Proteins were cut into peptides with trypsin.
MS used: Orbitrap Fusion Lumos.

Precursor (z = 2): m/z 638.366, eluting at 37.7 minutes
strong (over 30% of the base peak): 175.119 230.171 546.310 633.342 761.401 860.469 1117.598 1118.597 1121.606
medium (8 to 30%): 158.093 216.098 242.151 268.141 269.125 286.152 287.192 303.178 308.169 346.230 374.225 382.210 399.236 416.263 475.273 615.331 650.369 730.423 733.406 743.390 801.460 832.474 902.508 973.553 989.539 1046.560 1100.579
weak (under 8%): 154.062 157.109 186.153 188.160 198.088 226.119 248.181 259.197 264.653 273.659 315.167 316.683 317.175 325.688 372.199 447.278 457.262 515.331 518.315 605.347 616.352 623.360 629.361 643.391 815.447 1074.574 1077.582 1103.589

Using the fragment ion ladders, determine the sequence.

The precursor at m/z 638.366, charge 2+, has a neutral mass of 1274.717 Da.

y ions read from the C-terminal end; the starting point is water plus a proton (19.018):
y1 175.119: +156.101 = R
y2 303.178: +128.059 = Q
y3 416.263: +113.085 = L/I
y4 515.331: +99.068 = V
y5 643.391: +128.060 = Q
y6 730.423: +87.032 = S
y7 801.460: +71.037 = A
y8 902.508: +101.048 = T
y9 989.539: +87.031 = S
Delta mass, final y ion to intact peptide (MH+): 286.19 = G with the terminal +229.16

b series | from N-terminus | start H+ (1.007):
b1 287.192: +286.185 = G with the terminal +229.16
b2 374.225: +87.033 = S
b3 475.273: +101.048 = T
b4 546.310: +71.037 = A
b5 633.342: +87.032 = S
b6 761.401: +128.059 = Q
b7 860.469: +99.068 = V
b8 973.553: +113.084 = L/I
What is left from the last b ion to MH+ less water: 284.16 = a gap that could be Q + R

The peptide matched here is [+229.1629]-GSTASQVLQR; its mass is calculated as 1274.715 Da. Telling L from I takes more than these masses.

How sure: firm
What each peak is: {"y1-H2O": 157.109, "y1-NH3": 158.093, "y1": 175.119, "internal-SQ-H2O": 198.088, "internal-SQ": 216.098, "intact tag": 230.171, "internal-LQ": 242.151, "a1": 259.197, "y2-NH3": 286.152, "b1": 287.192, "y2": 303.178, "internal-SQV": 315.167, "a2": 346.230, "b2": 374.225, "y3-NH3": 399.236, "y3": 416.263, "a3": 447.278, "b3-H2O": 457.262, "b3": 475.273, "y4": 515.331, "a4": 518.315, "b4": 546.310, "a5": 605.347, "b5-H2O": 615.331, "precursor-H2O²⁺": 629.361, "b5": 633.342, "y5": 643.391, "y6": 730.423, "a6": 733.406, "b6-H2O": 743.390, "b6": 761.401, "y7": 801.460, "a7": 832.474, "b7": 860.469, "y8": 902.508, "b8": 973.553, "y9": 989.539}